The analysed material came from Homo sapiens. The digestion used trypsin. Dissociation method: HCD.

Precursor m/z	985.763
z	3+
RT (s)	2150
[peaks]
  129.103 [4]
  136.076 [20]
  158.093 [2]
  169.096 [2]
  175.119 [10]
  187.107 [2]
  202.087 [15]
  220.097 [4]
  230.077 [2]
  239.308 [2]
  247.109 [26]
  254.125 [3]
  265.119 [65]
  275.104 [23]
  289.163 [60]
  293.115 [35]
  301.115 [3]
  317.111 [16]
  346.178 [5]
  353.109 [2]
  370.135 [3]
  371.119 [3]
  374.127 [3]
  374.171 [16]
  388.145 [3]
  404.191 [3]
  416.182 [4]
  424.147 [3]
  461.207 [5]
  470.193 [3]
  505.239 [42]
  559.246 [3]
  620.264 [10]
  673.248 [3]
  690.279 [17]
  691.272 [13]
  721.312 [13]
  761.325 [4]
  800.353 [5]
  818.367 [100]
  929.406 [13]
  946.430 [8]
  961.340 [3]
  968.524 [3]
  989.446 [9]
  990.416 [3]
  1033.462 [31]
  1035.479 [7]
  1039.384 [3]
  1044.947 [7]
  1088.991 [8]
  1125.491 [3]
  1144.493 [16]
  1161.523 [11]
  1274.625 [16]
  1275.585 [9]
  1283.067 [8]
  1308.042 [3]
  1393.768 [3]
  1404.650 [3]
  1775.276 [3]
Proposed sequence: EYVSNDAAQSDDEEKLQSQPTDTDGGR
Est. probability: 99%
Modified residues: none | Chemical formula: C118H183N35O54 | Intensity explained: 77% | Backbone bonds with an ion: 13 of 26 | From protein: WD repeat-containing protein 44 (WDR44, Q5JSH3) | Residues: 394-420 | Organism: Homo sapiens | Order not fixed by the main ion series: E1-Y2, V3-A7, A8-Q9, S10-L16
Marked peaks: 818.367 y_8, 265.119 a_2, 289.163 y_3, 505.239 y_5, 293.115 b_2, 1033.462 y_10, 275.104 b_2-H2O, 136.076 imm. Y, 690.279 b_6-H2O, 317.111 int SND, 374.171 b_3-H2O, 1144.493 y_11-NH3, 929.406 y_9-NH3, 721.312 y_7, 1161.523 y_11, 620.264 y_6, 175.119 y_1, 989.446 y_18++, 1088.991 y_20++, 946.430 y_9, 1044.947 y_19-NH3++, 800.353 y_8-H2O, 461.207 b_4-H2O, 416.182 int VSND, 761.325 b_7-H2O, 301.115 int NDA, 404.191 y_4, 388.145 int SNDA, 230.077 int ND, 158.093 y_1-NH3, 187.107 int VS